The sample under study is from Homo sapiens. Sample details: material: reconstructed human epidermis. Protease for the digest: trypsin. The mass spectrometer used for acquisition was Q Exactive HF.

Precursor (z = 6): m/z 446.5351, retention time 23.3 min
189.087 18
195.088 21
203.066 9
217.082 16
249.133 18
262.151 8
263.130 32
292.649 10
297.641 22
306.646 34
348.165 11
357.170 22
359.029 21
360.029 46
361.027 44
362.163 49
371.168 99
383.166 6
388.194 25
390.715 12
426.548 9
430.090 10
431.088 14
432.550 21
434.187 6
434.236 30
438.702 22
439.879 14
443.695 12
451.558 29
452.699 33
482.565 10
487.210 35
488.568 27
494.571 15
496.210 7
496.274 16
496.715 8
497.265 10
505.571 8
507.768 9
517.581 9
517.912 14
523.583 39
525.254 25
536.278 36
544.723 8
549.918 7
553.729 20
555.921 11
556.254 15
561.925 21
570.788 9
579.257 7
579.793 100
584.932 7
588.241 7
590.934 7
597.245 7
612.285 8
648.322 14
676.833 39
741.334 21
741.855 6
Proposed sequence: RSSGHSEYSDSEGHSGFSQRPHSR (secure)
Modified residues: none | Molecular formula: C108H160N40O41 | Theoretical neutral mass: 2673.1665 Da | Backbone bonds with an ion: 16 of 23 | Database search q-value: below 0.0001 | Order not fixed by the main ion series: R1-G4, Q19-H22, S23-R24
Labelled peaks:
| m/z | ion |
|---|---|
| 189.087 | int SE-CO |
| 195.088 | int GH |
| 203.066 | int SD |
| 217.082 | int SE |
| 262.151 | y(2) |
| 263.130 | b(5)++ |
| 297.641 | b(6)-H2O++ |
| 306.646 | b(6)++ |
| 362.163 | b(7)-H2O++ |
| 371.168 | b(7)++ |
| 388.194 | b(4) |
| 390.715 | y(6)++ |
| 432.550 | y(11)+++ |
| 434.236 | y(7)++ |
| 443.695 | parent-NH3^6 |
| 451.558 | y(12)+++ |
| 452.699 | b(8)++ |
| 487.210 | b(9)-H2O++ |
| 494.571 | y(13)+++ |
| 507.768 | y(8)++ |
| 523.583 | y(14)+++ |
| 525.254 | b(5) |
| 536.278 | y(9)++ |
| 544.723 | b(10)-H2O++ |
| 553.729 | b(10)++ |
| 561.925 | y(15)+++ |
| 570.788 | y(10)-H2O++ |
| 579.793 | y(10)++ |
| 588.241 | b(11)-H2O++ |
| 590.934 | y(16)+++ |
| 597.245 | b(11)++ |
| 612.285 | b(6) |
| 648.322 | y(11)++ |
| 676.833 | y(12)++ |
| 741.334 | b(7) |